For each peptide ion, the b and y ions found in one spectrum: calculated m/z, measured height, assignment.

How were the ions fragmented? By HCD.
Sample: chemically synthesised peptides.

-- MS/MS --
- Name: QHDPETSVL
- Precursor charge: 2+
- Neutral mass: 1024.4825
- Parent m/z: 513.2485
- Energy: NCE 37
MZ  I  annotation
132.102  81  y1
231.170  31  y2
266.125  46  b2
304.127  15  b5^2+
381.152  100  b3
478.204  11  b4
607.247  19  b5
708.295  10  b6
795.327  40  b7

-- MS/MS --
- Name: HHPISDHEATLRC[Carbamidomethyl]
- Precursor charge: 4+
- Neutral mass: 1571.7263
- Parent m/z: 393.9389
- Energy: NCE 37
MZ  I  annotation
138.066  8  b2^2+
179.048  34  y1
275.125  85  b2
335.150  55  y2
412.694  10  b7^2+
443.714  16  y7^2+
448.234  69  y3
501.227  7  y8^2+
549.281  92  y4
620.318  100  y5
687.321  17  b6
749.361  65  y6
886.420  14  y7

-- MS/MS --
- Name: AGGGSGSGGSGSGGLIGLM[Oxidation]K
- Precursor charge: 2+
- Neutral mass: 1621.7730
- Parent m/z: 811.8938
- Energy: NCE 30
MZ  I  annotation
129.066  4  b2
147.113  12  y1
186.087  5  b3
243.109  13  b4
294.148  39  y2
330.141  11  b5
387.162  7  b6
407.232  9  y3
464.254  100  y4
474.194  6  b7
575.300  5  y13^2+
577.338  29  y5
588.237  4  b9
618.816  4  y14^2+
647.327  7  y15^2+
675.269  3  b10
690.422  4  y6
690.843  5  y16^2+
719.354  4  y17^2+
747.443  8  y7
747.865  5  y18^2+
776.375  13  y19^2+
804.465  18  y8
891.497  13  y9
948.518  38  y10
1035.550  23  y11
1046.450  6  b15
1092.572  22  y12
1149.593  45  y13
1159.534  9  b16
1236.625  18  y14
1293.647  24  y15
1329.639  5  b18
1380.679  5  y16

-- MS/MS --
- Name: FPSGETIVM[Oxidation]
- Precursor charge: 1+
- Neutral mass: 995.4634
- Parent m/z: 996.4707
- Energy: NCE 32
MZ  I  annotation
166.053  44  y1
245.128  35  b2
265.122  100  y2
332.160  24  b3
378.206  8  y3
389.182  19  b4
479.253  9  y4
518.225  86  b5
619.272  96  b6
665.317  3  y6
732.356  73  b7
831.425  34  b8
849.402  14  y8

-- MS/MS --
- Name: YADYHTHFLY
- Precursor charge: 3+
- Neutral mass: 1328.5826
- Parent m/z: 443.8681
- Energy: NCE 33
MZ  I  annotation
182.081  100  y1
235.108  16  b2
295.165  18  y2
350.135  8  b3
444.685  21  b7^2+
518.220  5  b8^2+
583.767  2  y9^2+
650.257  6  b5
751.305  15  b6
817.399  3  y6
888.363  19  b7

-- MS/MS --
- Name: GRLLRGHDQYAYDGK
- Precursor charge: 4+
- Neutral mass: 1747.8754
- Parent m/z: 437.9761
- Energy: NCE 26
MZ  I  annotation
147.113  7  y1
204.134  62  y2
214.130  1  b2
241.616  5  y4^2+
264.165  2  b7^3+
277.134  4  y5^2+
298.703  1  b5^2+
302.507  20  b8^3+
319.161  24  y3
327.214  1  b3
345.193  72  b9^3+
358.666  5  y6^2+
395.743  28  b7^2+
399.548  23  b10^3+
422.695  1  y7^2+
423.227  14  b11^3+
453.257  81  b8^2+
477.581  1  b12^3+
480.209  1  y8^2+
482.225  46  y4
515.923  14  b13^3+
517.286  100  b9^2+
534.931  1  b14^3+
553.262  39  y5
598.818  36  b10^2+
634.336  30  b11^2+
653.421  1  b6
715.868  4  b12^2+
716.325  14  y6
773.381  1  b13^2+
844.384  1  y7

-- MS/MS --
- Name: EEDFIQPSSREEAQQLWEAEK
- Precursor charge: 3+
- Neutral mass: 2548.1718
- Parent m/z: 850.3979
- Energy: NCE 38
MZ  I  annotation
147.113  66  y1
259.092  30  b2
276.155  43  y2
347.193  100  y3
374.119  69  b3
476.235  58  y4
521.188  21  b4
662.314  62  y5
775.398  24  y6
894.432  96  y15^2+
903.457  12  y7
958.461  16  y16^2+
1015.003  6  y17^2+
1102.553  9  y9

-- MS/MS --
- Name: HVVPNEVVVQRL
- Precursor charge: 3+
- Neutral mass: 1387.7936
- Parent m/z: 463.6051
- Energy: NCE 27
MZ  I  annotation
132.102  29  y1
237.135  6  b2
258.169  6  y4^2+
336.203  36  b3
338.674  16  b6^2+
388.208  4  b7^2+
416.262  28  y3
515.330  60  y4
547.299  21  b5
614.398  100  y5
629.357  4  b11^2+
676.341  61  b6
713.467  14  y6
775.410  17  b7

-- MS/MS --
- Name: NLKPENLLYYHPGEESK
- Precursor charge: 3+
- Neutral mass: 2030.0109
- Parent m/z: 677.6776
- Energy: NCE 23
MZ  I  annotation
147.113  6  y1
228.134  18  b2
234.145  24  y2
348.687  2  b6^2+
356.229  5  b3
363.187  3  y3
392.185  9  y7^2+
405.229  8  b7^2+
461.771  6  b8^2+
473.717  6  y8^2+
543.303  5  b9^2+
549.251  2  y5
555.249  9  y9^2+
582.325  2  b5
611.791  4  y10^2+
624.835  2  b10^2+
646.304  52  y6
668.333  6  y11^2+
693.364  23  b11^2+
696.367  8  b6
725.354  3  y12^2+
741.891  1  b12^2+
770.401  1  b13^2+
783.363  16  y7
789.875  2  y13^2+
809.452  13  b7
834.923  3  b14^2+
838.402  100  y14^2+
899.444  20  b15^2+
902.449  22  y15^2+
922.536  9  b8
942.960  4  b16^2+
946.427  15  y8
1085.599  4  b9
1109.490  19  y9
1222.574  3  y10
1248.662  5  b10
1385.721  1  b11

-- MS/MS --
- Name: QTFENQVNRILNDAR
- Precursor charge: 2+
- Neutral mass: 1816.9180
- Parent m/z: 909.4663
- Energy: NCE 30
MZ  I  annotation
175.119  9  y1
230.114  2  b2
246.156  100  y2
361.183  1  y3
475.226  2  y4
588.310  3  y5
656.858  10  y11^2+
701.394  3  y6
1117.538  1  b9
1572.776  30  b13
1643.814  2  b14

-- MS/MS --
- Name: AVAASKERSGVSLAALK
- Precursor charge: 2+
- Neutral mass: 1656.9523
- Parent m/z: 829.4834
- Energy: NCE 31
MZ  I  annotation
147.113  59  y1
171.113  51  b2
242.150  36  b3
260.197  56  y2
313.187  26  b4
331.234  44  y3
402.271  28  y4
572.309  19  b12^2+
628.852  18  b13^2+
664.370  33  b14^2+
699.889  100  b15^2+
744.431  36  y15^2+
756.431  23  b16^2+
1001.610  27  y10
1327.733  34  b14
1398.770  37  b15

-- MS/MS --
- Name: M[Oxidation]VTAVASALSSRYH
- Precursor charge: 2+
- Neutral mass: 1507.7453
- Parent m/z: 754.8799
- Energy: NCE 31
MZ  I  annotation
156.077  13  y1
247.111  41  b2
319.140  4  y2
348.159  25  b3
417.217  1  y7^2+
419.196  30  b4
460.733  1  y8^2+
475.241  3  y3
496.251  2  y9^2+
518.264  14  b5
545.786  3  y10^2+
562.273  8  y4
581.304  1  y11^2+
589.301  6  b6
631.828  9  y12^2+
649.305  23  y5
676.333  2  b7
677.345  1  b13^2+
747.371  1  b8
762.389  23  y6
833.426  22  y7
920.458  56  y8
991.496  100  y9
1090.564  40  y10
1161.601  30  y11
1190.620  2  b12
1262.649  38  y12
1353.683  3  b13
1361.717  2  y13

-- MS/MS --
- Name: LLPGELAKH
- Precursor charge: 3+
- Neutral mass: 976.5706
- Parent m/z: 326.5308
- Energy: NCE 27
MZ  I  annotation
156.077  100  y1
178.108  1  y3^2+
227.175  13  b2
234.650  1  y4^2+
284.172  8  y2
299.171  1  y5^2+
327.682  6  y6^2+
355.209  8  y3
376.208  97  y7^2+
411.758  1  b8^2+
432.751  2  y8^2+
468.293  5  y4
597.336  7  y5
654.357  26  y6
751.410  1  y7

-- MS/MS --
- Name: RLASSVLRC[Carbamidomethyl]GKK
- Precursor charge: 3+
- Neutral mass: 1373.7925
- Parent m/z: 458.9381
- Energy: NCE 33
MZ  I  annotation
147.113  22  y1
270.192  2  b2
275.208  2  y2
332.229  1  y3
341.230  3  b3
381.226  1  y6^2+
428.262  5  b4
430.760  1  y7^2+
442.277  9  b8^2+
492.260  3  y4
515.294  22  b5
517.792  1  y9^2+
522.293  3  b9^2+
550.803  19  b10^2+
553.311  2  y10^2+
609.853  1  y11^2+
614.362  15  b6
614.851  100  b11^2+
648.361  3  y5
727.446  4  b7
761.445  6  y6
860.513  1  y7
947.545  1  y8
1034.578  1  y9
1105.615  1  y10